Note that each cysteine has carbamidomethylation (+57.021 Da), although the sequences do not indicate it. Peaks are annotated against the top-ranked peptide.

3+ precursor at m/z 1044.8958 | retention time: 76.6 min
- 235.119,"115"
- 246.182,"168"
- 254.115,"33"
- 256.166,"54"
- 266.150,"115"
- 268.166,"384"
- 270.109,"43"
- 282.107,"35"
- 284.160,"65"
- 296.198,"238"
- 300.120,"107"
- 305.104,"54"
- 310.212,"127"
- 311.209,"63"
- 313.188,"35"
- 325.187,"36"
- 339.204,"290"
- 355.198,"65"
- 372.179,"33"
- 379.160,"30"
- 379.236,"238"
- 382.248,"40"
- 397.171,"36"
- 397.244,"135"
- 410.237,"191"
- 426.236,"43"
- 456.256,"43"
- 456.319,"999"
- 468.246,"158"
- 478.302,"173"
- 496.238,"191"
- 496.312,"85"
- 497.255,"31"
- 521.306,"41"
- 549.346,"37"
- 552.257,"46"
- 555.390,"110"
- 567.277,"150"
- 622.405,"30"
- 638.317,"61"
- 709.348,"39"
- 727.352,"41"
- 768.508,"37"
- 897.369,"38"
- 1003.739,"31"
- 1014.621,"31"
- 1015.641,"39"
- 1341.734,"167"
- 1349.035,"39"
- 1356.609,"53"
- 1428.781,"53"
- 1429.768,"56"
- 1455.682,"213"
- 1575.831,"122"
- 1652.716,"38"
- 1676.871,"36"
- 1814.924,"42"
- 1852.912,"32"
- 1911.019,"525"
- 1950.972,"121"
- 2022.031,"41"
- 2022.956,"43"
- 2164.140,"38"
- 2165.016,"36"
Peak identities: internal PH = 235.119 | y2+ = 246.182 | internal SPV-H2O = 266.150 | internal PVA = 268.166 | internal SPV = 284.160 | internal PVV = 296.198 | b3-H2O+ = 300.120 | internal VPI = 310.212 | internal VNV = 313.188 | internal PVAA = 339.204 | internal SPVA = 355.198 | b4-H2O+ = 397.171 | internal PVVT = 397.244 | y4+ = 456.319 | b5-H2O+ = 496.238 | internal PVVTV = 496.312 | y5+ = 555.390 | b6-H2O+ = 567.277 | b7-H2O+ = 638.317 | b8-H2O+ = 709.348 | b8+ = 727.352 | y7+ = 768.508 | y9+ = 1014.621 | y12+ = 1341.734 | y13+ = 1428.781 | y14+ = 1575.831 | y15+ = 1676.871 | y17+ = 1911.019
Possible peptides:
* ETSPVAAAPVVTVPHTFSPDDFVNVVPIVK - 90%
Chemical formula: C145H226N34O43; Bonds covered: 11 of 29; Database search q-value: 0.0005

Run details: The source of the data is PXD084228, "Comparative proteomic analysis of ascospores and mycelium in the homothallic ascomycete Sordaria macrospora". The biological material was derived from Sordaria macrospora. Experimental condition: genotype: wild type; medium: SWG medium. The protease here was trypsin. Instrument: Q Exactive HF; fragmentation: HCD.